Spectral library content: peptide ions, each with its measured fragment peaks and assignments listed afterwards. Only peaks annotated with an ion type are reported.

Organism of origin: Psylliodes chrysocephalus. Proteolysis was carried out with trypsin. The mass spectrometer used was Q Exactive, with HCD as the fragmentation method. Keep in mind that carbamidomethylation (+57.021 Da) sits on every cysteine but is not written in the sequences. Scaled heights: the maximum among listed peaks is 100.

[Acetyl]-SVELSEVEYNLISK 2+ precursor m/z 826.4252
129.102 9 y1-H2O
130.087 5 y1-NH3
136.076 10 imm Y
147.113 8 y1
201.123 9 a2
211.108 57 b2-H2O
215.139 9 internal EL-CO
217.082 5 internal SE
228.135 8 internal NL
229.118 61 b2
234.145 30 y2
243.134 7 internal EL
330.166 7 a3
347.229 13 y3
358.161 100 b3
389.144 4 internal EYN-H2O
407.157 10 internal EYN
460.314 7 y4
471.245 30 b4
506.225 5 internal VEYN
520.240 6 internal EYNL
540.266 17 b5-H2O
558.275 8 b5
574.361 12 y5
669.307 10 b6-H2O
737.421 15 y6
866.461 21 y7
965.532 18 y8
1094.571 10 y9
1181.605 30 y10
1294.685 9 y11
Confidence: confident, 99%

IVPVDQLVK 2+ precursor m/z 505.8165
70.066 49 imm P
72.081 22 imm V
86.097 100 imm L/I
129.102 13 y1-H2O
130.086 6 y1-NH3
147.113 16 y1
169.134 13 internal VP-CO
185.165 52 a2
197.129 11 internal VP
213.160 17 b2
399.739 70 y7 2+
440.214 9 internal PVDQ
553.298 10 internal PVDQL
701.419 8 y6
798.473 27 y7
Confidence: confident, 98%

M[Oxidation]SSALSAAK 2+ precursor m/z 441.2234
84.081 22 imm K-NH3
86.097 100 imm L/I
129.102 47 y1-H2O
147.113 38 y1
200.139 54 y2-H2O
207.078 31 a2
235.074 21 b2
289.187 10 y3
358.702 19 y8-H2O 2+
376.219 44 y4
409.225 13 prec-CH4SO 2+
432.216 15 prec-H2O 2+
489.302 24 y5
560.336 13 y6
647.365 16 y7
Confidence: confident, 99%

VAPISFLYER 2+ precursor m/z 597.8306
86.097 61 imm L/I
120.081 7 imm F
143.118 16 a2
169.097 4 internal AP
171.113 15 b2
175.119 9 y1
183.149 94 internal PI-CO
211.144 33 internal PI
268.166 5 b3
298.175 11 internal PIS
467.225 10 y3
503.770 5 y8-H2O 2+
512.776 36 y8 2+
580.312 10 y4
727.376 15 y5
814.409 100 y6
927.494 21 y7
1024.547 23 y8
Confidence: confident, 99%

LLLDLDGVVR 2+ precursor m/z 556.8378
86.097 100 imm L/I
171.149 8 internal VV-CO
175.119 16 y1
199.145 4 internal VV
199.181 90 a2
201.123 10 internal LD-CO
227.176 58 b2
229.118 10 internal LD
257.160 5 y2-NH3
342.201 8 internal LLD
430.278 24 y4
545.304 15 y5
658.388 25 y6
773.414 37 y7
886.500 58 y8
999.580 6 y9
Confidence: confident, 99%